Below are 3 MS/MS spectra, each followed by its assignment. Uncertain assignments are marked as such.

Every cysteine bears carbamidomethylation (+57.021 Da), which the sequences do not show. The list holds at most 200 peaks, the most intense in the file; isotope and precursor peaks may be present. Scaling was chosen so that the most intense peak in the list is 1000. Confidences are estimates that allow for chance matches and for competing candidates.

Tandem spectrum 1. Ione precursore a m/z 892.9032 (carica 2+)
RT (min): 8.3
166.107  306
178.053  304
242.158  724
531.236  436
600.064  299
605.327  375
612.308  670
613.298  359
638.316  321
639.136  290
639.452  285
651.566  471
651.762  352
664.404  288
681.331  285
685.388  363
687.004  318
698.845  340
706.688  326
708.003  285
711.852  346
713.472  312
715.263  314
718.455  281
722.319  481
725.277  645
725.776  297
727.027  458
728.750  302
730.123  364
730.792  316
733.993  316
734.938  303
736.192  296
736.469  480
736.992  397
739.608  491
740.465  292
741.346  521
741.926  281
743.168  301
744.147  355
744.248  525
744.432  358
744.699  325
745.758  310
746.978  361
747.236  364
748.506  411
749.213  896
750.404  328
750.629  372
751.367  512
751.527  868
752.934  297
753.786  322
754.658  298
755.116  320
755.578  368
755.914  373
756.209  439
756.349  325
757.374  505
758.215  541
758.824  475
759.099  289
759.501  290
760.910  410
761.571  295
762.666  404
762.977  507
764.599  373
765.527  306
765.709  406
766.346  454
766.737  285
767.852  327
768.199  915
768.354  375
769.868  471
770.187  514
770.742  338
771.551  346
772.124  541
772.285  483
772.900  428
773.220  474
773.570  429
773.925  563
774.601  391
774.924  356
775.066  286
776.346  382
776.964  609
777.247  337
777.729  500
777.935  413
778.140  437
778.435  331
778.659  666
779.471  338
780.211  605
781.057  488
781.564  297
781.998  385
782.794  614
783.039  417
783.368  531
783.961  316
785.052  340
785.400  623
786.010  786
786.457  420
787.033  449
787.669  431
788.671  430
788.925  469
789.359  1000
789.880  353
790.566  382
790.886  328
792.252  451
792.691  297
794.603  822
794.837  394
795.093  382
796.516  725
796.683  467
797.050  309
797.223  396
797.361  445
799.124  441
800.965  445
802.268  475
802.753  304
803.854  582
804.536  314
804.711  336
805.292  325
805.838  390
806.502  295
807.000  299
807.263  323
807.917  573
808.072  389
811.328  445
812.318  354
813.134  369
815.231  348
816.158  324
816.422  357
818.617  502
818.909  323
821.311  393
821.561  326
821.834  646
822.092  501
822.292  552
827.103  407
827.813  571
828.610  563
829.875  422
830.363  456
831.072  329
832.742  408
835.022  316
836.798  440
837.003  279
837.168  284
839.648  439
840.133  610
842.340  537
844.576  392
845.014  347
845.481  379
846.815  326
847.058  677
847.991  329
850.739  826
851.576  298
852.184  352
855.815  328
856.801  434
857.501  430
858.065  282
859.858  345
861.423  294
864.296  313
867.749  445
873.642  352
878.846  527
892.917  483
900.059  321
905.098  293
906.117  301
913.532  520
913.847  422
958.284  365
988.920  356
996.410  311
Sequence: no confident match

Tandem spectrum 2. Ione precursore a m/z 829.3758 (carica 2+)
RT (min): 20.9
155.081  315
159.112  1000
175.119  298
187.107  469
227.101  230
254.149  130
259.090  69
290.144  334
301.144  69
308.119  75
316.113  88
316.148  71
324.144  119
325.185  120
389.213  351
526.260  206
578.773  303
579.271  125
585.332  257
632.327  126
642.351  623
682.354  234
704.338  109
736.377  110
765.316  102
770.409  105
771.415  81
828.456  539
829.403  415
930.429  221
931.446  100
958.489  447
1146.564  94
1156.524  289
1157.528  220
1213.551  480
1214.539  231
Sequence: unknown

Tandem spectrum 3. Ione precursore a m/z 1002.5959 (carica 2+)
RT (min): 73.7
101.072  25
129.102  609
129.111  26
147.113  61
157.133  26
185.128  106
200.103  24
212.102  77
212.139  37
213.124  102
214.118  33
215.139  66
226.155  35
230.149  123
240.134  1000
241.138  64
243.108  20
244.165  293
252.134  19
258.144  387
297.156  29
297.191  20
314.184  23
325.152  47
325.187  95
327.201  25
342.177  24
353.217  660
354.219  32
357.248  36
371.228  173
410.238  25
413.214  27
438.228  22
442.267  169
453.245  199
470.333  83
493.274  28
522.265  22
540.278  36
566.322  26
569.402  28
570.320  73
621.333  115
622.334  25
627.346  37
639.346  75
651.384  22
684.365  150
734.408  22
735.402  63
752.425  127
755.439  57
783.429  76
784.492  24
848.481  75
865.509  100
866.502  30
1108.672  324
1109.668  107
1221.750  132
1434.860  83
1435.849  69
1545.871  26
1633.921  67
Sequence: unassigned

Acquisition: Sample: Homo sapiens. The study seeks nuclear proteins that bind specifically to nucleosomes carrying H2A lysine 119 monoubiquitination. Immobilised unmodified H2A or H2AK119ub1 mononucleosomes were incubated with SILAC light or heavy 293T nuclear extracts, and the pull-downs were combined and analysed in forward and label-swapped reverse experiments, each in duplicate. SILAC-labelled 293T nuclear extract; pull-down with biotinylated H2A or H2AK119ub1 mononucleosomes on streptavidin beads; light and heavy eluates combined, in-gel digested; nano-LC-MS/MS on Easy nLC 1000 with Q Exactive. Sample conditions: strain: HEK293T; material: nuclear extract pull-down; extract: mononucleosome pull-down, in-gel digest; bait: H2AK119ub1 mononucleosome and unmodified H2A mononucleosome mixed. Enzymatic digestion was performed using trypsin. Data were collected with HCD fragmentation on Q Exactive.